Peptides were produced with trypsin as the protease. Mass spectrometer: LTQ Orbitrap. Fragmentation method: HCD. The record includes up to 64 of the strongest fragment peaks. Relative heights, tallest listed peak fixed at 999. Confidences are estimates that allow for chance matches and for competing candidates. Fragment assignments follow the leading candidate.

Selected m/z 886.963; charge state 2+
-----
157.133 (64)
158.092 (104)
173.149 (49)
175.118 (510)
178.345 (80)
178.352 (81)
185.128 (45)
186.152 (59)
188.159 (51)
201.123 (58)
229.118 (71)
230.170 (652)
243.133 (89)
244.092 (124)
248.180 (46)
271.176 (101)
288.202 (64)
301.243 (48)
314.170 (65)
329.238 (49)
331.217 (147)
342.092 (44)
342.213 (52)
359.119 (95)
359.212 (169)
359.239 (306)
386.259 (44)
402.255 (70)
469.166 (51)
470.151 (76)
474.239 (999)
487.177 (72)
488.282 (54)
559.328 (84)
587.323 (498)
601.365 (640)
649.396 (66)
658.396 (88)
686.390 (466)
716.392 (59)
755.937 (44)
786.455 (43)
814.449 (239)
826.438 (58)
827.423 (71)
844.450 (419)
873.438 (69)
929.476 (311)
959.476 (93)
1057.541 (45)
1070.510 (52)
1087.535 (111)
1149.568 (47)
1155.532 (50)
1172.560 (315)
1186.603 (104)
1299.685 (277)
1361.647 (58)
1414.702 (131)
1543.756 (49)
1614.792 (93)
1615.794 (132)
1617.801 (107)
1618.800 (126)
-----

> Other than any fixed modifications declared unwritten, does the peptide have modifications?
Yes, it carries a TMT 6/10/11-plex tag on the N-terminus.

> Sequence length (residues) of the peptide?
13 residues long.

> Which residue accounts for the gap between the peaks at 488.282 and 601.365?
The residue matching the gap of 113.083 is leucine or isoleucine (L/I), residue mass 113.084.

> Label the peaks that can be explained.
175.118: y1 +R | 288.202: y2 +I | 359.239: y3 +A | 488.282: y4 +E | 601.365: y5 +L | 716.392: y6 +D | 844.450: y7 +Q | 959.476: y8 +D | 1087.535: y9 +Q | 1186.603: y10 +V | 1299.685: y11 +L | 359.212: b1 +(+229.16)-E | 474.239: b2 +D | 587.323: b3 +L | 686.390: b4 +V | 814.449: b5 +Q | 929.476: b6 +D | 1057.541: b7 +Q | 1172.560: b8 +D | 158.092: y1-NH3 | 271.176: y2-NH3 | 342.213: y3-NH3 | 826.438: y7-H2O | 827.423: y7-NH3 | 1070.510: y9-NH3 | 1155.532: b8-NH3 | 331.217: a1 | 559.328: a3 | 658.396: a4 | 786.455: a5 | 157.133: internal AI-CO | 185.128: internal AI | 201.123: internal DL-CO | 229.118: internal DL | 243.133: internal LE | 244.092: internal QD | 314.170: internal LEA | 359.119: internal DQD | 487.177: internal QDQD | 230.170: tag ion

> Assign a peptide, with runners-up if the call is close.
(+229.16)-EDLVQDQDLEAIR 99%

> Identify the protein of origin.
Protein zer-1 homolog (ZER1, Q7Z7L7, Homo sapiens), residues 89 to 101 (not unique: other genes encoding it, 1).

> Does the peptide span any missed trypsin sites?
None were missed.

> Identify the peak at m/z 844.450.
m/z 844.450 corresponds to y7, i.e. the last 7 residues (QDLEAIR), charge 1+.

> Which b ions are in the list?
b1, b2, b3, b4, b5, b6, b7 and b8.